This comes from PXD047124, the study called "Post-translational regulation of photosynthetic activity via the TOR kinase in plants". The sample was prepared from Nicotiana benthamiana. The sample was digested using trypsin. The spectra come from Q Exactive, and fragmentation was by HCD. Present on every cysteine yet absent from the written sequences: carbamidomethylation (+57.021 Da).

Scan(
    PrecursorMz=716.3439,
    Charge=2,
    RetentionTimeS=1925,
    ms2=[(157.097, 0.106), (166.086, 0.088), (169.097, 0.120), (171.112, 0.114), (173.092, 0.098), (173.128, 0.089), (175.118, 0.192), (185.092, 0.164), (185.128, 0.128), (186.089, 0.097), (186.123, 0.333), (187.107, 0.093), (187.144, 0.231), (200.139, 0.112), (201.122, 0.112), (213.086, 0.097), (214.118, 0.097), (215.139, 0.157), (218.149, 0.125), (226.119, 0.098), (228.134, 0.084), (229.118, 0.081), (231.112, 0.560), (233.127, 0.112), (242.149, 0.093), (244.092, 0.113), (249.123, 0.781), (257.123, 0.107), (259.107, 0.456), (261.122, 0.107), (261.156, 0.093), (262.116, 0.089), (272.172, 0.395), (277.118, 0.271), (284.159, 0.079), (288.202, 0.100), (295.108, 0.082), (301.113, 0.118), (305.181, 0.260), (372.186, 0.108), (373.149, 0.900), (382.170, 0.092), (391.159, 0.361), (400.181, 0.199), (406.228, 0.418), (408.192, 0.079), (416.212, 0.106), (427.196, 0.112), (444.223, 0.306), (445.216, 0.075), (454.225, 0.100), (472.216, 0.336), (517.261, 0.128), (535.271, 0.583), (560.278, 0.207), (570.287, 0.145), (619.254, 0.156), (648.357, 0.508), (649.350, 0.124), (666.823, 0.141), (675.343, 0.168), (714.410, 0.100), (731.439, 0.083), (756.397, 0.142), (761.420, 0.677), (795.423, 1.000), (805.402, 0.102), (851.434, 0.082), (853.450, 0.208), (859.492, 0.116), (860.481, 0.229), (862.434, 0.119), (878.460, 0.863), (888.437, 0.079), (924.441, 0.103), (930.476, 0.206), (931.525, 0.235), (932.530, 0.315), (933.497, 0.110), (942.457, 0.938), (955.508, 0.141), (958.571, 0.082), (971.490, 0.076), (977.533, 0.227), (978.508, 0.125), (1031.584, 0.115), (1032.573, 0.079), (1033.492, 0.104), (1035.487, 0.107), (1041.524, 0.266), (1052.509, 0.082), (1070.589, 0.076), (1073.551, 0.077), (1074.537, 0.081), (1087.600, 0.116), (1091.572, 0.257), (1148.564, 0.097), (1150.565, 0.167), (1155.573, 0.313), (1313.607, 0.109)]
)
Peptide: EFNVM[Oxidation]FIETSAK
Est. probability: 0.99
Modified residues: oxidation on M5 | Elemental formula: C64H98N14O21S | Intensity explained: 47% | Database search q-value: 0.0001 | Observed mass: 1430.673 Da
Marked peaks: y7 = 795.423, y8 = 942.457, b3-H2O = 373.149, y8-CH4SO = 878.460, a2 = 249.123, y5 = 535.271, y6 = 648.357, b2-H2O = 259.107, y4 = 406.228, b3 = 391.159, b4-H2O = 472.216, y10 = 1155.573, b2 = 277.118, y9 = 1041.524, y3 = 305.181, y10-CH4SO = 1091.572, y9-CH4SO = 977.533, b5-H2O = 619.254, y5-H2O = 517.261, y2 = 218.149, y2-H2O = 200.139, y2-NH3 = 201.122, y8-H2O = 924.441, M[Oxidation]FI internal = 408.192